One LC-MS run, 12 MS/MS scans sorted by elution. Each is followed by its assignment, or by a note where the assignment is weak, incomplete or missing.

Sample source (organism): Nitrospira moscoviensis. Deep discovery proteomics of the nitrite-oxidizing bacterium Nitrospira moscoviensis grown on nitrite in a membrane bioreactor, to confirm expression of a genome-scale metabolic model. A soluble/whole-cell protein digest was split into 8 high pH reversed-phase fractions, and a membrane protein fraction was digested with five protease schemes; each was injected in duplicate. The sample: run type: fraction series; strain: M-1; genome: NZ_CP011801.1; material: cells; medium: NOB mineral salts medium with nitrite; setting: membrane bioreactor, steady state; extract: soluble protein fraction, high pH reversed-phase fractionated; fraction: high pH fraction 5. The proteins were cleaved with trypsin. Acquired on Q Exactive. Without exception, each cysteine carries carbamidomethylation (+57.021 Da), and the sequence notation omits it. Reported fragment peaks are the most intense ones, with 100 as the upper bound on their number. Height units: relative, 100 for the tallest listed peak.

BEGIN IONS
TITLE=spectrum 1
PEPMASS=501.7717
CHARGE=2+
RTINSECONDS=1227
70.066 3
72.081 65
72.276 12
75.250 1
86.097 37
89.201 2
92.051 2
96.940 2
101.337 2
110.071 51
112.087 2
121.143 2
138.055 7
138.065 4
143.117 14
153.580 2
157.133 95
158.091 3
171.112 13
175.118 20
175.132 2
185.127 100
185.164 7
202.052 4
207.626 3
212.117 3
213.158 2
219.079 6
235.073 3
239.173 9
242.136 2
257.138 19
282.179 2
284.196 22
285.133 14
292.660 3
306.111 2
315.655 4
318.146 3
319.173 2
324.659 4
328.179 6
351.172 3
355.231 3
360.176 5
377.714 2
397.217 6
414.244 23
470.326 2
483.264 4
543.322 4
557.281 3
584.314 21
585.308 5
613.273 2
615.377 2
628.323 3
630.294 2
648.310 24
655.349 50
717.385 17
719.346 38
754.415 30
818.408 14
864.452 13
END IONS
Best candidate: ALVAM(ox)SPAAR
Reliability: firm
PTMs: oxidation on M5; Share of listed intensity explained: 76%; Bonds covered: 5 of 9
Fragment ions: 70.066 imm P, 72.081 imm V, 86.097 imm L/I, 112.087 imm R-NH3, 143.117 VA-CO internal, 157.133 a2, 158.091 y1-NH3, 171.112 VA internal, 175.118 y1, 185.127 b2, 185.164 LV-CO internal, 213.158 LV internal, 219.079 AM(ox) internal, 235.073 M(ox)S internal, 242.136 y5-H2O++, 284.196 b3, 292.660 y6-CH4SO++, 306.111 AM(ox)S internal, 315.655 y6-H2O++, 318.146 VAM(ox) internal, 324.659 y6++, 328.179 y7-CH4SO++, 351.172 y7-H2O++, 355.231 b4, 360.176 y7++, 397.217 y4-NH3, 414.244 y4, 483.264 y5-H2O, 584.314 y6-CH4SO, 630.294 y6-H2O, 648.310 y6, 655.349 y7-CH4SO, 719.346 y7, 754.415 y8-CH4SO, 818.408 y8

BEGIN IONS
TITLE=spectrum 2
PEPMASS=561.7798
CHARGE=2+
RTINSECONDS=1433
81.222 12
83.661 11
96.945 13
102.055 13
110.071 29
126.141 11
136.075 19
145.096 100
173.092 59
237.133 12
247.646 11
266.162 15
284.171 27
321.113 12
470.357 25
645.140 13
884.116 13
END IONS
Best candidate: TAEGFYAVHK
Reliability: tentative
Fragment ions: 102.055 imm E, 110.071 imm H, 136.075 imm Y, 145.096 a2, 173.092 b2, 237.133 VH internal, 266.162 y2-H2O, 284.171 y2

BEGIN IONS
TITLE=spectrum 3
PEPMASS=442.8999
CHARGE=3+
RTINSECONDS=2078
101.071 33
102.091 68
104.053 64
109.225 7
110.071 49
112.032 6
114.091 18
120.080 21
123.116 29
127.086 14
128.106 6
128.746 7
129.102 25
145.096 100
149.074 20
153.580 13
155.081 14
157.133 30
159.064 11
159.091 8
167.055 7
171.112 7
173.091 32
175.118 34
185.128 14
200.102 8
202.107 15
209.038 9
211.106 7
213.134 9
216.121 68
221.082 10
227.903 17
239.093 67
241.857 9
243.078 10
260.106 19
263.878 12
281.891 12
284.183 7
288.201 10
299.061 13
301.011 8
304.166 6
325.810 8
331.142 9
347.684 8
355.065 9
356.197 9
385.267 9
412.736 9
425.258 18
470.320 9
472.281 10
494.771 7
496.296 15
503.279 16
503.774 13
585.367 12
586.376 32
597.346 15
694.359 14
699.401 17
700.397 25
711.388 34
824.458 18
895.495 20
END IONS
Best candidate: TAMQALNTAHLR
Reliability: firm
PTMs: none; Share of listed intensity explained: 42%; Bonds covered: 9 of 11
Fragment ions: 101.071 imm Q, 104.053 imm M, 110.071 imm H, 145.096 a2, 155.081 b2-H2O, 173.091 b2, 175.118 y1, 213.134 y3++, 288.201 y2, 331.142 AMQ internal, 347.684 y6-NH3++, 356.197 y6++, 412.736 y7++, 425.258 y3, 496.296 y4, 503.279 y9-H2O++, 503.774 y9-NH3++, 597.346 y5, 694.359 y6-NH3, 711.388 y6, 824.458 y7, 895.495 y8

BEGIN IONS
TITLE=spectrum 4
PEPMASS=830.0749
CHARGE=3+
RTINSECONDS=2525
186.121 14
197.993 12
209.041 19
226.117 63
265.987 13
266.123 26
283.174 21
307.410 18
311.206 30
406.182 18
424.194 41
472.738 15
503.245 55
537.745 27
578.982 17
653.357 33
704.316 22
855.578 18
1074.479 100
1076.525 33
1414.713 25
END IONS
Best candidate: AGHSAPAKGDLAPGAIPAMAGGSPGKDS
Reliability: tentative
Fragment ions: 186.121 KG internal, 226.117 APG internal, 266.123 b3, 283.174 PGK internal, 406.182 b5-H2O, 424.194 b5, 503.245 y5, 537.745 y12++, 704.316 y8, 1074.479 y12

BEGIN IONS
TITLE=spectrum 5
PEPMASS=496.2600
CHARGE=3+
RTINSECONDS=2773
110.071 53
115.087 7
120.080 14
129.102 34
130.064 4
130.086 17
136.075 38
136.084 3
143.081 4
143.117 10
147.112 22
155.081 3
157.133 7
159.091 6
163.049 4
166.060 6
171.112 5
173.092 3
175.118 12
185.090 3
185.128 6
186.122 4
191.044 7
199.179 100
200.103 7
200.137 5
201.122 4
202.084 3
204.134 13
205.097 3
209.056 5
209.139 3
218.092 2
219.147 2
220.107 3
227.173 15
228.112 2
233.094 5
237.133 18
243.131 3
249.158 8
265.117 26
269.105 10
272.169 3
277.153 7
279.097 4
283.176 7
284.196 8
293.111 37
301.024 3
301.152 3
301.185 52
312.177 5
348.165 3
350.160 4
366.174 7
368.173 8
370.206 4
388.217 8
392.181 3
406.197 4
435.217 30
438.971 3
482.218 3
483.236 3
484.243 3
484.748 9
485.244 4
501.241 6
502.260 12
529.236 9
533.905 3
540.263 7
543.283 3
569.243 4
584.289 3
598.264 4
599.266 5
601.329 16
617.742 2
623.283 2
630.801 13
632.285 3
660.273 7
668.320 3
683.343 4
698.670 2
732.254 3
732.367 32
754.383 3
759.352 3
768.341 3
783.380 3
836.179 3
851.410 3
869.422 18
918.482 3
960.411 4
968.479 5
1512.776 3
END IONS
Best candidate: LIYEVHMVNSPGK
Reliability: firm
PTMs: none; Share of listed intensity explained: 72%; Bonds covered: 10 of 12
Fragment ions: 110.071 imm H, 129.102 y1-H2O, 130.086 y1-NH3, 136.075 imm Y, 147.112 y1, 155.081 PG internal, 185.090 SP internal, 186.122 y2-H2O, 199.179 a2, 204.134 y2, 209.139 VH-CO internal, 227.173 b2, 237.133 VH internal, 249.158 IY-CO internal, 265.117 YE-CO internal, 269.105 HM internal, 277.153 IY internal, 283.176 y3-H2O, 293.111 YE internal, 301.185 y3, 348.165 EVH-H2O internal, 366.174 EVH internal, 368.173 VHM internal, 370.206 y4-H2O, 388.217 y4, 392.181 YEV internal, 406.197 IYE internal, 435.217 y8++, 482.218 HMVN internal, 484.243 y5-H2O, 484.748 y9++, 502.260 y5, 529.236 YEVH internal, 540.263 y10-H2O++, 601.329 y6, 630.801 y11++, 732.367 y7, 851.410 y8-H2O, 869.422 y8, 968.479 y9

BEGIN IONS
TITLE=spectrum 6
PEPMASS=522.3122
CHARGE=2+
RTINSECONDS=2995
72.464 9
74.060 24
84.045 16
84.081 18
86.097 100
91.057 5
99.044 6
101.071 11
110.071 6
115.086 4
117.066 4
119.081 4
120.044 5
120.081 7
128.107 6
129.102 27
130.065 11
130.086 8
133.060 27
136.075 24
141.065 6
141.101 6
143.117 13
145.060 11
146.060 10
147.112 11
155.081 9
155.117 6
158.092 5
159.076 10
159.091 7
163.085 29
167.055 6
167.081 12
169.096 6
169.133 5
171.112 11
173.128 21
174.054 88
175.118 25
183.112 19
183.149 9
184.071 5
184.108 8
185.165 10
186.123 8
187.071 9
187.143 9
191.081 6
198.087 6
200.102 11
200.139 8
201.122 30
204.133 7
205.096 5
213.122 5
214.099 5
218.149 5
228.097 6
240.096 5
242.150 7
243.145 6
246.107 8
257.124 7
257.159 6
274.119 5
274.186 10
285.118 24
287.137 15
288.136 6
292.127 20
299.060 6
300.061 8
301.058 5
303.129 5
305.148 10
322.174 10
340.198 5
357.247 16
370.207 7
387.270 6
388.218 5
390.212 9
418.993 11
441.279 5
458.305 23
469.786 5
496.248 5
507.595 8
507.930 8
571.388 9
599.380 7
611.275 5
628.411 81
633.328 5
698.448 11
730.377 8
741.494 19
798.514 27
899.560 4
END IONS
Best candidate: SGTGLGLAIVR
Reliability: firm
PTMs: none; Share of listed intensity explained: 33%; Bonds covered: 9 of 10
Fragment ions: 74.060 imm T, 86.097 imm L/I, 117.066 a2, 145.060 b2, 158.092 y1-NH3, 175.118 y1, 228.097 b3-H2O, 242.150 GLA internal, 246.107 b3, 257.159 y2-NH3, 274.186 y2, 285.118 b4-H2O, 303.129 b4, 387.270 y3, 441.279 y4-NH3, 458.305 y4, 469.786 y10-H2O++, 571.388 y5, 628.411 y6, 741.494 y7, 798.514 y8, 899.560 y9

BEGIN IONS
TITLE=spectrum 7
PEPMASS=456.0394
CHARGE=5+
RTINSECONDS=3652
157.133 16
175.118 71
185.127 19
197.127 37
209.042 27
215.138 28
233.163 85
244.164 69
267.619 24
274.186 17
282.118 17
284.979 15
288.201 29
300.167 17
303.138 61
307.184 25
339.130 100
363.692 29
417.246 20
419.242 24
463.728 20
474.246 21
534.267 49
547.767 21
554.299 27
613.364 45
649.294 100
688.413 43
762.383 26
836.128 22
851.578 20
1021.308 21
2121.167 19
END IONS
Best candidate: SGHYDLRPPATLIETAHELR
Reliability: good
PTMs: none; Share of listed intensity explained: 20%; Bonds covered: 8 of 19
Fragment ions: 175.118 y1, 282.118 b3, 288.201 y2, 363.692 y6++, 417.246 y3, 463.728 b8++, 547.767 b10++, 554.299 y4

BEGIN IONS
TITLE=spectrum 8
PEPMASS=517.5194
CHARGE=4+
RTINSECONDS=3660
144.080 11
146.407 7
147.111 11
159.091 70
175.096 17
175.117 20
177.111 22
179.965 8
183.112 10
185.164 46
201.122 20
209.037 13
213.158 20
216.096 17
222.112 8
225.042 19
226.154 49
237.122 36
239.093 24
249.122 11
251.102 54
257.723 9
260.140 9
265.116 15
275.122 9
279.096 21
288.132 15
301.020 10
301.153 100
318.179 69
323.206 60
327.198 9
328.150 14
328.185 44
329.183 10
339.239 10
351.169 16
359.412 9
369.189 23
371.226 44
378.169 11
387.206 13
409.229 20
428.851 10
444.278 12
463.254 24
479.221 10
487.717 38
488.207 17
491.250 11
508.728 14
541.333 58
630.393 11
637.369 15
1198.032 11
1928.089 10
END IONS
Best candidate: IVDYLSQTYEGKEPPKIS
Reliability: good
PTMs: none; Share of listed intensity explained: 18%; Bonds covered: 5 of 17
Fragment ions: 185.164 a2, 201.122 y2-H2O, 213.158 b2, 328.185 b3, 444.278 y4, 463.254 a4, 491.250 b4, 541.333 y5

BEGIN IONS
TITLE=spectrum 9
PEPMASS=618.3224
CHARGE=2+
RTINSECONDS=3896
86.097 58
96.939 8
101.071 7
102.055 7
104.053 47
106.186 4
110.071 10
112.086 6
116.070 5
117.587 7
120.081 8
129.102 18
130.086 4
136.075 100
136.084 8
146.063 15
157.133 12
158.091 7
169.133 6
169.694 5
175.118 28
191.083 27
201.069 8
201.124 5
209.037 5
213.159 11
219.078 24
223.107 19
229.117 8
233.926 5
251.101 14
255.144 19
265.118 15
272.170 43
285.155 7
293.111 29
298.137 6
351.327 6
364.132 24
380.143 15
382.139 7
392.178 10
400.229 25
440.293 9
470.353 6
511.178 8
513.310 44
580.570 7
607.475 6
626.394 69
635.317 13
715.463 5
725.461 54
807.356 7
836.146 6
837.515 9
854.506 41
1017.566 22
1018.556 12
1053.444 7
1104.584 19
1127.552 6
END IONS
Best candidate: MSYEVLLQPR
Reliability: firm
PTMs: none; Share of listed intensity explained: 76%; Bonds covered: 8 of 9
Fragment ions: 86.097 imm L/I, 101.071 imm Q, 102.055 imm E, 104.053 imm M, 112.086 imm R-NH3, 136.075 imm Y, 158.091 y1-NH3, 175.118 y1, 191.083 a2, 201.069 b2-H2O, 201.124 EV-CO internal, 213.159 VL internal, 219.078 b2, 223.107 SY-CO internal, 229.117 EV internal, 251.101 SY internal, 255.144 y2-NH3, 265.118 YE-CO internal, 272.170 y2, 293.111 YE internal, 364.132 b3-H2O, 380.143 SYE internal, 382.139 b3, 392.178 YEV internal, 400.229 y3, 511.178 b4, 513.310 y4, 626.394 y5, 725.461 y6, 854.506 y7, 1017.566 y8

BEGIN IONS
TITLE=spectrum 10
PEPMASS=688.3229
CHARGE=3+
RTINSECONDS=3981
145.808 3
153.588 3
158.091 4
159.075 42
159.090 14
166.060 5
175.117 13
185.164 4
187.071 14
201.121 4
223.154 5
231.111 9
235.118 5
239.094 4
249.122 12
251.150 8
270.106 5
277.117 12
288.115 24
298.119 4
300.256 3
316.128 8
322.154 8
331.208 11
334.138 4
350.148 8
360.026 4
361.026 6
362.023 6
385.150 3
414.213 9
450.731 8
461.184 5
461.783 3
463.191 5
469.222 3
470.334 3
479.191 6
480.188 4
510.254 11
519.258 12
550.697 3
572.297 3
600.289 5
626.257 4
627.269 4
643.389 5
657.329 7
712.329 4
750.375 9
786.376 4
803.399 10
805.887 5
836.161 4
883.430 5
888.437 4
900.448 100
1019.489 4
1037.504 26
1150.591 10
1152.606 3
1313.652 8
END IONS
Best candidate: TGEFEWYIHPNTQEGVR
Reliability: firm
PTMs: none; Share of listed intensity explained: 82%; Bonds covered: 10 of 16
Fragment ions: 158.091 y1-NH3, 159.075 b2, 159.090 imm W, 175.117 y1, 187.071 GE internal, 223.154 IH-CO internal, 235.118 HP internal, 249.122 EF-CO internal, 251.150 IH internal, 270.106 b3-H2O, 277.117 EF internal, 288.115 b3, 298.119 EW-H2O internal, 316.128 EW internal, 322.154 WY-CO internal, 331.208 y3, 334.138 GEF internal, 350.148 WY internal, 414.213 YIH internal, 450.731 y8++, 479.191 EWY internal, 510.254 y9-H2O++, 519.258 y9++, 600.289 WYIH internal, 626.257 FEWY internal, 627.269 PNTQEG internal, 657.329 y11++, 750.375 y12++, 786.376 y7-NH3, 803.399 y7, 805.887 y13-H2O++, 883.430 y8-NH3, 888.437 y14++, 900.448 y8, 1019.489 y9-H2O, 1037.504 y9, 1150.591 y10, 1313.652 y11

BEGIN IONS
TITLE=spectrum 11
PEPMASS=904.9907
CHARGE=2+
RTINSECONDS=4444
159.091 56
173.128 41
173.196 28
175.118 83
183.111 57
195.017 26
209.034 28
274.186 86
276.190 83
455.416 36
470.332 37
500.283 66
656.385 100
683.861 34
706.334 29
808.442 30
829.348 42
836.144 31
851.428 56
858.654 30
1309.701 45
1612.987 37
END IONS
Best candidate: SISQLLAEVPDRPEVR
Reliability: good
PTMs: none; Share of listed intensity explained: 50%; Bonds covered: 4 of 15
Fragment ions: 173.128 a2, 175.118 y1, 183.111 b2-H2O, 274.186 y2, 500.283 y4, 656.385 y5, 851.428 y7-NH3, 1309.701 b12

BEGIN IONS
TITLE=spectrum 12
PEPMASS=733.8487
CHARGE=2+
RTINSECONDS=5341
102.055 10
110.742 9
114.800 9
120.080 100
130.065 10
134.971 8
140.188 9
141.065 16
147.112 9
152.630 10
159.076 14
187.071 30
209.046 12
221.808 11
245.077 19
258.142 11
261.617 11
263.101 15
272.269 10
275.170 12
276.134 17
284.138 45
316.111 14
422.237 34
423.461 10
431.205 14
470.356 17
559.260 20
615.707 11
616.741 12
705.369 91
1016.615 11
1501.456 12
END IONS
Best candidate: GEFDEAIPWFQK
Reliability: good
PTMs: none; Share of listed intensity explained: 71%; Bonds covered: 5 of 11
Fragment ions: 102.055 imm E, 120.080 imm F, 147.112 y1, 159.076 a2, 187.071 b2, 245.077 DE internal, 258.142 y2-NH3, 263.101 FD internal, 275.170 y2, 276.134 FQ internal, 284.138 PW internal, 316.111 DEA internal, 422.237 y3, 431.205 PWF internal, 559.260 PWFQ internal, 705.369 y5